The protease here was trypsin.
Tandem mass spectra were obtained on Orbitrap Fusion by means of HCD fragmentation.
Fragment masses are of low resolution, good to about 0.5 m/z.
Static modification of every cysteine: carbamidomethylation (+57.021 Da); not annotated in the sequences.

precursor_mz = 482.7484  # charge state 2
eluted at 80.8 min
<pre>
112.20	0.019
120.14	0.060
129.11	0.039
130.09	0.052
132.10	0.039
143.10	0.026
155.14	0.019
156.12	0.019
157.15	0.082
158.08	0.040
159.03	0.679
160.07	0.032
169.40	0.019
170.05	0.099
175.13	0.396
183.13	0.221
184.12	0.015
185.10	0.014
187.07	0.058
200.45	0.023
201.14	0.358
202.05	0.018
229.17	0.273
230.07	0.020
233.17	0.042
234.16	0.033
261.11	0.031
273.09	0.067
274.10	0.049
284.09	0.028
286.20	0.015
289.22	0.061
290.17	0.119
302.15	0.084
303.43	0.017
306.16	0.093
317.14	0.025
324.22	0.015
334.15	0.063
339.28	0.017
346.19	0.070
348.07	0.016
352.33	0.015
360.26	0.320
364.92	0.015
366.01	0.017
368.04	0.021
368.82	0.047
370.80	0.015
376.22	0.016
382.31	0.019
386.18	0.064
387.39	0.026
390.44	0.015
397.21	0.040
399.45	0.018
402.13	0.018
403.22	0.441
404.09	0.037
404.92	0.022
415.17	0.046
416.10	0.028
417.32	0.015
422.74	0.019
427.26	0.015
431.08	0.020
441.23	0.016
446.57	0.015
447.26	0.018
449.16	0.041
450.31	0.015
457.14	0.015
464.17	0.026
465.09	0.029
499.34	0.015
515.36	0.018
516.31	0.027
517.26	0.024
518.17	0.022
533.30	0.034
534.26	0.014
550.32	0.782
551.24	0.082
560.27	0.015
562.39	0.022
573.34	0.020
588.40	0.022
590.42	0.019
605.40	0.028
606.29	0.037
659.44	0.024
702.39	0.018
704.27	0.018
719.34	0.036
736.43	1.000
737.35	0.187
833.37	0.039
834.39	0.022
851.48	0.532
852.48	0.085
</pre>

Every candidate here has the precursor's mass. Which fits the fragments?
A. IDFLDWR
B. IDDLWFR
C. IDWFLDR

The answer is C, IDWFLDR. Counting the matched b and y ions gives 6 for A, 6 for B and 10 for C.

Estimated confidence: 99%
Fragment annotation: 175.13 [y1], 290.17 [y2], 403.22 [y3], 550.32 [y4], 736.43 [y5], 851.48 [y6], 229.17 [b2], 415.17 [b3], 562.39 [b4], 157.15 [y1-H2O], 533.30 [y4-NH3], 719.34 [y5-NH3], 833.37 [y6-H2O], 397.21 [b3-H2O], 201.14 [a2], 120.14 [immonium F], 159.03 [immonium W], 404.09 [y3 13C], 534.26 [y4-NH3 13C], 551.24 [y4 13C], 737.35 [y5 13C], 852.48 [y6 13C]